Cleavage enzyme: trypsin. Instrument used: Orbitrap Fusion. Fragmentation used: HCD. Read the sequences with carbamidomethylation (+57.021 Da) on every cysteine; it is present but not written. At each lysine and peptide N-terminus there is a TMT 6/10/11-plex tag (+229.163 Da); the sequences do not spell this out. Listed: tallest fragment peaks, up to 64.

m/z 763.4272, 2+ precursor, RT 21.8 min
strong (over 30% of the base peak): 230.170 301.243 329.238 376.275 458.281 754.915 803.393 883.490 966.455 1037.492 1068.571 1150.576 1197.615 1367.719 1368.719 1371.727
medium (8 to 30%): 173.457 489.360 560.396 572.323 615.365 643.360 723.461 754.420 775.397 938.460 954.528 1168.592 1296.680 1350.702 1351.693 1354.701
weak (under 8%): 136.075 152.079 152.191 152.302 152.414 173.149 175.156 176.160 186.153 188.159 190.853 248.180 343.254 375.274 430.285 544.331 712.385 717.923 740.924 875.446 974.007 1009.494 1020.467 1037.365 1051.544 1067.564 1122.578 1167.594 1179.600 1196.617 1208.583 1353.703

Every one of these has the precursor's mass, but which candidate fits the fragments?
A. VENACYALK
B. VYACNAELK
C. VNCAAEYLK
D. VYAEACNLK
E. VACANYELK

Option A. The b and y ion matches total 16 for A, 6 for B, 6 for C, 6 for D and 6 for E.

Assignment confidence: 99%
Labelled peaks:
imm. Y 136.075
cleaved tag 230.170
a1+ 301.243
b1+ 329.238
y1+ 376.275
a2+ 430.285
b2+ 458.281
y2+ 489.360
a3+ 544.331
y3+ 560.396
b3+ 572.323
a4+ 615.365
b4+ 643.360
y4+ 723.461
precursor-H2O++ 754.420
precursor-NH3++ 754.915
a5+ 775.397
b5+ 803.393
y5+ 883.490
a6+ 938.460
y6+ 954.528
b6+ 966.455
a7+ 1009.494
b7-NH3+ 1020.467
b7+ 1037.492
y7-NH3+ 1051.544
y7+ 1068.571
a8+ 1122.578
b8+ 1150.576
y8-H2O+ 1179.600
y8+ 1197.615